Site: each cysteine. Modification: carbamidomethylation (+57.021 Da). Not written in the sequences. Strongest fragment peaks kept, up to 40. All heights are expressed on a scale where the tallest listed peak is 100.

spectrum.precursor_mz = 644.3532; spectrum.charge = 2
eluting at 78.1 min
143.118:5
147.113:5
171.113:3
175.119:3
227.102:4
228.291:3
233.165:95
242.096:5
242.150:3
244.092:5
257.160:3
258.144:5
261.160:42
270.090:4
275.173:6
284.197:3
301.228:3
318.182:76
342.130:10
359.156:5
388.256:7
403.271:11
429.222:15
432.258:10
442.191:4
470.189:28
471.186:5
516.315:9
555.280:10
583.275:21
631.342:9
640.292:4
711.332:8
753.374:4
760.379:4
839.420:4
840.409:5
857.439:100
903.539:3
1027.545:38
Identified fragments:
147.11  y(1)
275.17  y(2)
388.26  y(3)
516.32  y(4)
631.34  y(5)
760.38  y(6)
857.44  y(7)
429.22  y(7) 2+
1027.55  y(9)
261.16  b(2)
318.18  b(3)
257.16  y(2)-H2O
258.14  y(2)-NH3
839.42  y(7)-H2O
840.41  y(7)-NH3
233.17  a(2)
143.12  int. IG-CO
171.11  int. IG
227.10  int. PE
242.15  int. QI
244.09  int. DQ
284.20  int. IGL
342.13  int. PED
470.19  int. PEDQ
583.28  int. PEDQI
711.33  int. PEDQIQ
Call: FIGLPEDQIQK (confident, 99%)
Calculated mass: 1286.6871 Da | Precursor mass error: +3.7 ppm | Intensity explained: 87% | Bonds covered: 9 of 10 | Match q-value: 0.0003 | From protein: Cytosolic fatty-acid binding proteins domain-containing protein (101743740, A0A8R2AM63) | Residues: 22-32 | Observed mass: 1286.692 Da | Order not fixed by the main ion series: F1-I2

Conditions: Species of origin: Bombyx mori. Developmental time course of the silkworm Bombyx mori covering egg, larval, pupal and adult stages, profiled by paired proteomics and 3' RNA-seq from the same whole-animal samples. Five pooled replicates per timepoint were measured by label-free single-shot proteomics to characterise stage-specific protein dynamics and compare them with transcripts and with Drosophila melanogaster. Recorded for this sample: material: whole animal; time: pupa, day 3 post-pupation; stage: pupa. Proteins were cut into peptides with trypsin. Fragmentation was carried out by HCD, with Orbitrap Exploris 480 as the instrument.